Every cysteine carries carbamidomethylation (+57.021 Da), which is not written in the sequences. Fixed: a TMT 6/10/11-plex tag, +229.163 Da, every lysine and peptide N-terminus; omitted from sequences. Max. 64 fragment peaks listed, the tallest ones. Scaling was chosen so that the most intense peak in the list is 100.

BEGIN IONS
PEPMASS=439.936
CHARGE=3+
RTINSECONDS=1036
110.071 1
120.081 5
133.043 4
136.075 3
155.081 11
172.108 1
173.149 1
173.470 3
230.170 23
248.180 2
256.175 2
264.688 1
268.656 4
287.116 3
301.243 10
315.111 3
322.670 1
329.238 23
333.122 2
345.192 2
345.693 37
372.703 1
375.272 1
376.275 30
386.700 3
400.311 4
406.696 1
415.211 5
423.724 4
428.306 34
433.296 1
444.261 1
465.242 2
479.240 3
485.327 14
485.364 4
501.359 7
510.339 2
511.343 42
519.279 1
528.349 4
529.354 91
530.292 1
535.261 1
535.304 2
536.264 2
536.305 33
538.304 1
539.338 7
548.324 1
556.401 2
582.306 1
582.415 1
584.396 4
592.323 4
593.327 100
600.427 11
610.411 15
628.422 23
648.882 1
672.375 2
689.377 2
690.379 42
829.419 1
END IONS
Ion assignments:
y_1 376.275
y_2 536.305
y_2++ 268.656
y_3 593.327
y_4 690.379
y_4++ 345.693
b_1 329.238
b_2 428.306
b_3 529.354
b_4 628.422
y_2-NH3 519.279
b_3-H2O 511.343
b_4-H2O 610.411
a_1 301.243
a_2 400.311
a_3 501.359
a_4 600.427
internal PG 155.081
internal PGC 315.111
Imm-C(cam) 133.043
intact tag 230.170
Proposed sequence: VVTVPGCK
How sure: 0.99
PTMs: only the fixed ones
Calculated monoisotopic mass: 1316.7892 Da
Bond coverage: 7 of 7
Protein: Glucoamylase (CTHT_0020730, G0S3E5)
Position in protein: 631-638
Taxon: Chaetomium thermophilum
Precursor neutral mass: 1316.786 Da

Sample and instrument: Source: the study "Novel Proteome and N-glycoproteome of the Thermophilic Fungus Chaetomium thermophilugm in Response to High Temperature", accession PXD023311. The sample was sourced from Thermochaetoides thermophila. Digestion enzyme: trypsin. Spectra were recorded on Q Exactive Plus using HCD fragmentation.